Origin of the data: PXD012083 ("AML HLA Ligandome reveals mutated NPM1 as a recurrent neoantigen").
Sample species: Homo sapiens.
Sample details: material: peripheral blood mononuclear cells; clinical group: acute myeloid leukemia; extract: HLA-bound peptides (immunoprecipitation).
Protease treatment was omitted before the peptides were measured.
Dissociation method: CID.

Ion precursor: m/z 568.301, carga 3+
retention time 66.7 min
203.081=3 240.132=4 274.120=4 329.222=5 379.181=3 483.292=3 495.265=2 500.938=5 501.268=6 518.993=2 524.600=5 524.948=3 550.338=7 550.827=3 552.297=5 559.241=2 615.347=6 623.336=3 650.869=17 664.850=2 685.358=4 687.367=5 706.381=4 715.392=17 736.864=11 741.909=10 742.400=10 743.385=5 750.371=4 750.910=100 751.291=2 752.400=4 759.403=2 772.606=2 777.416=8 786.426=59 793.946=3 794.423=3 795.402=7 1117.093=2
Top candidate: MAAEAEASREARAKVI
How sure: 99%
Chemical formula: C70H123N23O24S
Calculated monoisotopic mass: 1701.8832 Da
Matched intensity: 77%
Bond coverage: 9 of 15
From protein: Stomatin (STOM, P27105)
Taxon: Homo sapiens
Precursor neutral mass: 1701.881 Da
Fragment annotation: y6^2+ at 329.22, y10^2+ at 550.83, y11^2+ at 615.35, y12^2+ at 650.87, y13^2+ at 715.39, y14^2+ at 750.91, y14^3+ at 500.94, y15^2+ at 786.43, b2 at 203.08, b3 at 274.12, b11^2+ at 559.24, b14^2+ at 736.86, y13-H2O^2+ at 706.38, y14-H2O^2+ at 741.91, y14-NH3^2+ at 742.40, y15-H2O^2+ at 777.42, y14^3+ iso1 at 501.27